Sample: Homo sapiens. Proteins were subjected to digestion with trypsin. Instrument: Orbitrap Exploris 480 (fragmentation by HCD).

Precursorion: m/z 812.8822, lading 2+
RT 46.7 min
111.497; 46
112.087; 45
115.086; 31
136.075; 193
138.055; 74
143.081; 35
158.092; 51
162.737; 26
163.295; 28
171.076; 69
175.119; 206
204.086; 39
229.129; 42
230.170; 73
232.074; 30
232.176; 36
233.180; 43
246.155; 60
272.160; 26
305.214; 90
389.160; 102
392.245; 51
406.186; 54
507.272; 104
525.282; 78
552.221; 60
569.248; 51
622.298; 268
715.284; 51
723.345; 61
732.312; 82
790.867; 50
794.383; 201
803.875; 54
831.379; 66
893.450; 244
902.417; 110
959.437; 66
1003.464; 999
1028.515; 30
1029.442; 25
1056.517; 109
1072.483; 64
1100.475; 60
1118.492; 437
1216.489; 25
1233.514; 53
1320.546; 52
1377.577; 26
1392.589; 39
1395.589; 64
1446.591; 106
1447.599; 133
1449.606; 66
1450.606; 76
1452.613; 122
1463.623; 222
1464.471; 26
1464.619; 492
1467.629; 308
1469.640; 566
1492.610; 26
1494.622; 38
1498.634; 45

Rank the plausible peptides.
(+304.21)-SDDTAVYYC(+57.02)AR (confidence 99%)

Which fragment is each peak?
* 112.087 = immonium R-NH3
* 136.075 = immonium Y
* 158.092 = y1-NH3
* 175.119 = y1
* 229.129 = y2-NH3
* 232.074 = int(C(+57.02)A)
* 246.155 = y2
* 272.160 = int(TAV)
* 305.214 = intact tag
* 389.160 = y3-NH3
* 392.245 = b1
* 406.186 = y3
* 507.272 = b2
* 552.221 = y4-NH3
* 569.248 = y4
* 622.298 = b3
* 715.284 = y5-NH3
* 723.345 = b4
* 732.312 = y5
* 794.383 = b5
* 803.875 = precursor-H2O(2+)
* 831.379 = y6
* 893.450 = b6
* 902.417 = y7
* 1003.464 = y8
* 1028.515 = a7
* 1056.517 = b7
* 1100.475 = y9-H2O
* 1118.492 = y9
* 1216.489 = y10-NH3
* 1233.514 = y10